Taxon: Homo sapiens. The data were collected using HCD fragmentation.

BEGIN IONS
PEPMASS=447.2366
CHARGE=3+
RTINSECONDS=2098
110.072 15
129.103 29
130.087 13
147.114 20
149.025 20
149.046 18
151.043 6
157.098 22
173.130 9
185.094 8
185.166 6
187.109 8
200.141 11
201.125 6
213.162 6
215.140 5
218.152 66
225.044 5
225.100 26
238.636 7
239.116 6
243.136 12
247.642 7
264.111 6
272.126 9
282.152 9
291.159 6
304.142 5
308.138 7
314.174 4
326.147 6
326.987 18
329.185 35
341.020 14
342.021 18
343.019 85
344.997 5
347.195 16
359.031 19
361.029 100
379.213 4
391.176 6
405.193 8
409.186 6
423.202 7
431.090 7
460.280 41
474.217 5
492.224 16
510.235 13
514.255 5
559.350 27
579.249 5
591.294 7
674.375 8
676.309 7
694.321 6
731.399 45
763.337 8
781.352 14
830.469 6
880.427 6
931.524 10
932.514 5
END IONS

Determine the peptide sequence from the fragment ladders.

The precursor at m/z 447.2366 with charge 3+ has a neutral mass of 1338.688 Da.

y ions: C-terminus first, starting mass water plus a proton (19.018):
y1 147.114: +128.096 = K
y2 218.152: +71.038 = A
y3 347.195: +129.043 = E
y4 460.280: +113.085 = L/I
y5 559.350: +99.070 = V
y6 674.375: +115.025 = D
y7 731.399: +57.024 = G
y8 830.469: +99.070 = V
y9 931.524: +101.055 = T
Last y ion to whole peptide (MH+): 408.17 = an open gap

The b-ion series, read from the N-terminus, with a start of 1.007 (one proton):
b2 185.094: +184.087 = a gap that may be P + S (this step gives no order)
b3 272.126: +87.032 = S
b4 409.186: +137.060 = H
b5 510.235: +101.049 = T
b ion 781.352: +271.117 = a gap that may be D + R (this step gives no order)
b ion 880.427: +99.075 = V

From these steps alone: [184.087]SHTVGDVLEAK. Any L could be I.

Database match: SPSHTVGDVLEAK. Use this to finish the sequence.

SP weighs 184.085, for the gap of 184.087.
The whole peptide comes to 1338.678 Da, against 1338.688 measured.

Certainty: 99%
Assigned peaks:
110.072	imm H
129.103	y1-H2O
130.087	y1-NH3
147.114	y1
157.098	a2
185.094	b2
185.166	internal VL-CO
200.141	y2-H2O
201.125	y2-NH3
213.162	internal VL
215.140	internal LE-CO
218.152	y2
225.100	internal SH
239.116	internal HT
243.136	internal LE
272.126	b3
308.138	internal SHT-H2O
314.174	internal LEA
326.147	internal SHT
329.185	y3-H2O
347.195	y3
391.176	b8^2
409.186	b4
423.202	internal PSHT
460.280	y4
492.224	b5-H2O
510.235	b5
559.350	y5
591.294	b6-H2O
674.375	y6
731.399	y7
763.337	b8-H2O
781.352	b8
830.469	y8
880.427	b9
931.524	y9